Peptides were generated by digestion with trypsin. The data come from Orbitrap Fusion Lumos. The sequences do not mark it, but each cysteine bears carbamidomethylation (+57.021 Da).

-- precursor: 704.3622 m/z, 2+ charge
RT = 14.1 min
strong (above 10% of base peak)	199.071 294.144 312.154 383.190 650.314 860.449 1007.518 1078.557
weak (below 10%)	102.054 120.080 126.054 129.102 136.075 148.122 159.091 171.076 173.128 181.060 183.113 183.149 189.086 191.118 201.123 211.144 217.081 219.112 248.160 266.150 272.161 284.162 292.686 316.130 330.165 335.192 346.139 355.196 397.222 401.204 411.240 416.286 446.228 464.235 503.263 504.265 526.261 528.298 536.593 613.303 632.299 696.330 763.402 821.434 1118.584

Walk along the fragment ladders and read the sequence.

At charge 2+, a precursor m/z of 704.3622 gives a neutral mass of 1406.710 Da.

Reading the y ions from the C-terminus, with water plus a proton (19.018) as the start:
y2 248.160: +229.142 = maybe K + T; order not shown
y3 335.192: +87.032 = S
y4 464.235: +129.043 = E
y5 650.314: +186.079 = W
y6 763.402: +113.088 = L/I
y7 860.449: +97.047 = P
y8 1007.518: +147.069 = F
y9 1078.557: +71.039 = A
The last y ion falls 329.16 short of MH+, which corresponds to residues not identified by this step

b series (read from the N-terminus; start 1.007, a proton):
b2 217.081: +216.074 = maybe D + T, or E + S; order not shown
b3 330.165: +113.084 = L/I
b4 401.204: +71.039 = A

That gives [216.074 Da]LAFPLWES[229.142 Da]; these steps do not settle the rest. L stands for leucine or isoleucine, which have the same mass.

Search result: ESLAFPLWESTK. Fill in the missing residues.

- ES: calculated 216.075, observed 216.074
- TK: calculated 229.143, observed 229.142
The whole peptide comes to 1406.708 Da, against 1406.710 measured.

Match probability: 0.99
Fragment assignments:
a1 102.054
imm(F) 120.080
y1-H2O 129.102
imm(W) 159.091
int. SL-CO 173.128
int. SL-H2O 183.113
int. PL-CO 183.149
a2 189.086
int. AF-CO 191.118
b2-H2O 199.071
int. SL 201.123
int. PL 211.144
b2 217.081
int. AF 219.112
y2 248.160
int. SLA 272.161
b3-H2O 312.154
int. WE 316.130
b3 330.165
y3 335.192
b4-H2O 383.190
int. PLW 397.222
b4 401.204
y4-H2O 446.228
y4 464.235
y8++ 504.265
y5-H2O 632.299
y5 650.314
y6 763.402
y7 860.449
y8 1007.518
y9 1078.557